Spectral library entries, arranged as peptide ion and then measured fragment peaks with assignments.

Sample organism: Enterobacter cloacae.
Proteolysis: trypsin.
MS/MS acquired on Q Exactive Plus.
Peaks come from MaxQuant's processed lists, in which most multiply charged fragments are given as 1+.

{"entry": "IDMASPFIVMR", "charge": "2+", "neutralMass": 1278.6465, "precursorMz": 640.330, "ms2": [[101.071,3],[102.056,6],[104.053,34,"M immonium"],[110.072,4],[120.081,7,"F immonium"],[127.087,4],[129.066,2],[129.103,10],[130.087,3],[136.076,4],[143.118,3],[147.113,6],[157.134,2],[159.077,4,"internal AS"],[173.129,10],[175.090,4,"internal MA-CO"],[175.119,12,"y1"],[183.113,5],[187.144,5],[197.129,3],[201.123,18,"a2"],[203.085,5,"internal MA"],[215.139,3],[217.134,3,"internal PF-CO"],[219.080,4,"internal DM-CO"],[229.119,35,"b2"],[240.171,2],[245.129,4,"internal PF"],[247.075,7,"internal DM"],[278.153,4],[290.117,3,"internal MAS"],[294.148,2],[306.160,3,"y2"],[316.150,3],[318.112,5,"internal DMA"],[332.161,4,"a3"],[342.149,2,"b3-H2O"],[355.126,2],[358.215,3,"internal PFI"],[360.159,12,"b3"],[387.134,6],[387.190,5],[405.146,2,"internal DMAS"],[405.228,7,"y3"],[457.282,2,"internal PFIV"],[518.311,7,"y4"],[665.380,6,"y5"],[686.384,4],[714.378,15],[745.402,3,"y6-NH3"],[762.433,100,"y6"],[827.461,5],[831.456,3,"y7-H2O"],[849.465,68,"y7"],[902.488,2,"y8-H2O"],[920.501,50,"y8"],[962.482,3],[1051.542,36,"y9"],[1090.576,2],[1166.569,27,"y10"],[1168.563,5],[1177.592,3],[1177.607,2],[1290.681,2]]}
Est. probability: 99%

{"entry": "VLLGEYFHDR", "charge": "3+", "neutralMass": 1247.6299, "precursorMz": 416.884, "ms2": [[87.056,7],[87.100,11],[102.056,9,"E immonium"],[104.054,9],[110.072,16,"H immonium"],[115.051,26],[115.087,7],[120.081,39,"F immonium"],[129.103,31],[130.066,12],[130.087,17],[132.081,8],[136.076,29,"Y immonium"],[143.118,10],[147.113,24],[159.077,7],[159.092,47],[170.061,35],[171.113,16],[171.150,6],[173.129,13],[175.120,51,"y1"],[185.165,78,"a2"],[186.088,10],[187.072,9],[187.144,10],[199.181,20],[201.124,9],[204.135,28],[213.161,22,"b2"],[215.140,7],[218.151,17],[269.126,7],[271.176,6],[285.088,13],[288.204,11],[290.146,13,"y2"],[300.155,12,"internal LGE"],[302.115,7],[319.158,29],[331.234,8],[336.130,9],[344.977,15],[345.978,31],[346.975,33],[401.289,8],[427.207,23,"y3"],[428.263,8],[432.247,30],[483.199,19],[530.332,28],[545.334,15],[574.273,42,"y4"],[619.329,11],[632.367,11],[645.364,67],[709.285,14],[717.411,15],[737.339,51,"y5"],[814.410,14],[848.369,12,"y6-H2O"],[866.376,9,"y6"],[923.403,100,"y7"],[1036.493,16,"y8"]]}
Est. probability: 99%